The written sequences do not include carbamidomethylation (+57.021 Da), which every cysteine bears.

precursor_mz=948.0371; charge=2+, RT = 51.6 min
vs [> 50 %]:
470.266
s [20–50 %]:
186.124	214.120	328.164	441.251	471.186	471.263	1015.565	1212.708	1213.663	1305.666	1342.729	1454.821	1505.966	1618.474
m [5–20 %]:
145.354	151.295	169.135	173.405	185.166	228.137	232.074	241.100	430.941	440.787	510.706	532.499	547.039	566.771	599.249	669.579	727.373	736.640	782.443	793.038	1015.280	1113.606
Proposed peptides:
1) NVNLIEVSLSDLKPPEK (90%)
Modifications: none | Formula: C84H143N21O28 | Monoisotopic mass: 1894.0411 Da | Measured neutral mass: 1894.060 Da | Stretches of unproven order: N1-V2, I5-V7, S8-K13, P14-K17
Fragment assignments:
470.266 → y4
1454.821 → y13
214.120 → b2
328.164 → b3
441.251 → b4
782.443 → b7
186.124 → a2

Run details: For digestion, trypsin was used. Mass spectrometer used: Q Exactive.